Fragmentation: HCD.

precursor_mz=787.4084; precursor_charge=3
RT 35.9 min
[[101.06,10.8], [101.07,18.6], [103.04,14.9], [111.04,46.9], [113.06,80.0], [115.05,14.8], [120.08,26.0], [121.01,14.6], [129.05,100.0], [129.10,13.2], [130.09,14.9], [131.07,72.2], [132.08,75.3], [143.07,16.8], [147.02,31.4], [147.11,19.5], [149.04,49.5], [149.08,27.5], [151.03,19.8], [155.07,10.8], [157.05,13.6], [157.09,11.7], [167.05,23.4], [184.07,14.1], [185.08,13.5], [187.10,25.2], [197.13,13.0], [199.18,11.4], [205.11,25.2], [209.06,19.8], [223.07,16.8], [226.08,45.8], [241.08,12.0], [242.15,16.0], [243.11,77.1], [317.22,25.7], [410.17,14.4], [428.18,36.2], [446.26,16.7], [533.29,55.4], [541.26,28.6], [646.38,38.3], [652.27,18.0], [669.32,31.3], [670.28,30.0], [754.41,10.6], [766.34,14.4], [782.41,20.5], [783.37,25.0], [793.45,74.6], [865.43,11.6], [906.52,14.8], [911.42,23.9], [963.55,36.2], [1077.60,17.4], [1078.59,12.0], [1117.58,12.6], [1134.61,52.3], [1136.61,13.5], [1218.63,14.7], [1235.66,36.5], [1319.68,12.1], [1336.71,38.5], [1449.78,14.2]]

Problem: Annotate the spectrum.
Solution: 147.11 -> y1 +K | 317.22 -> y3 +GL | 446.26 -> y4 +E | 533.29 -> y5 +S | 646.38 -> y6 +L | 793.45 -> y7 +F | 906.52 -> y8 +L | 963.55 -> y9 +G | 1077.60 -> y10 +N | 1134.61 -> y11 +G | 1235.66 -> y12 +T | 1336.71 -> y13 +T | 1449.78 -> y14 +L | 243.11 -> b2 +NQ | 670.28 -> b6 | 783.37 -> b7 +L | 911.42 -> b8 +Q | 129.10 -> y1-H2O | 130.09 -> y1-NH3 | 1117.58 -> y11-NH3 | 1218.63 -> y12-NH3 | 1319.68 -> y13-NH3 | 226.08 -> b2-NH3 | 652.27 -> b6-H2O | 766.34 -> b7-NH3 | 242.15 -> int QL | 428.18 -> int QPDS | 541.26 -> int PDSQL | 669.32 -> int PDSQLQ | 101.07 -> Imm-Q | 120.08 -> Imm-F

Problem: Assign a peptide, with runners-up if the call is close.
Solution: NQPDSQLQLTTGNGLFLSEGLK (confidence 99%)

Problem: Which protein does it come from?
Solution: Alpha-1-antitrypsin (SERPINA1, P01009), residues 128 to 149.